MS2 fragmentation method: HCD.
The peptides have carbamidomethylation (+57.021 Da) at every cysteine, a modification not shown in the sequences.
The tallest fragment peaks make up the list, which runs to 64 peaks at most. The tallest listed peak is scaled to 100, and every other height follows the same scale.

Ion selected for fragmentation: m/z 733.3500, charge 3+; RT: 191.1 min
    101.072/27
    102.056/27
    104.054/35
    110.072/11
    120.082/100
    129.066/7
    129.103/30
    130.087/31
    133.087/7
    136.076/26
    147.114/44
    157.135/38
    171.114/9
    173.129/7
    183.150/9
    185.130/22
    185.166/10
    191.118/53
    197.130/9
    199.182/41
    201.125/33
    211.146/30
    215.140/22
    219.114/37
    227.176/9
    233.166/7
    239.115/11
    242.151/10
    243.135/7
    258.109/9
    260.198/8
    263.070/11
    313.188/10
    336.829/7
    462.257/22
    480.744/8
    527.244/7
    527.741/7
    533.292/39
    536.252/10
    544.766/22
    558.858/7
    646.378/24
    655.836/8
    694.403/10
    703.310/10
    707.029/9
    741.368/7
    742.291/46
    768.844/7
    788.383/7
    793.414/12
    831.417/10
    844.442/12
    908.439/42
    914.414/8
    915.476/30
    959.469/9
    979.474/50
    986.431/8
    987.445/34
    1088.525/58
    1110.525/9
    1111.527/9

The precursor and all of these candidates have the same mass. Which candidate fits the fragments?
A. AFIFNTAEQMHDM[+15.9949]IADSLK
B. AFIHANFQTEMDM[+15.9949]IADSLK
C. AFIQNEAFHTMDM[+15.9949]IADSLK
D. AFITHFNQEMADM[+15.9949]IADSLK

Option D. Count of matched b and y ions: 9 for A, 9 for B, 9 for C and 15 for D.

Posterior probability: 99%
Fragment assignments:
101.072,immonium Q
102.056,immonium E
104.054,immonium M
110.072,immonium H
120.082,immonium F
129.103,y1-H2O
130.087,y1-NH3
147.114,y1
157.135,internal IA-CO
173.129,internal SL-CO
185.130,internal IA
191.118,a2
197.130,internal IT-H2O
201.125,internal SL
215.140,internal IT
219.114,b2
239.115,internal TH
258.109,internal QE
260.198,y2
263.070,internal DM[+15.9949]
462.257,y4
533.292,y5
536.252,b9-NH3++
544.766,b9++
646.378,y6
703.310,b12++
793.414,y7
831.417,b7
844.442,y8-CH4SO
908.439,y8
915.476,y9-CH4SO
959.469,b8
979.474,y9
1088.525,b9
1110.525,y10
1111.527,y10 13C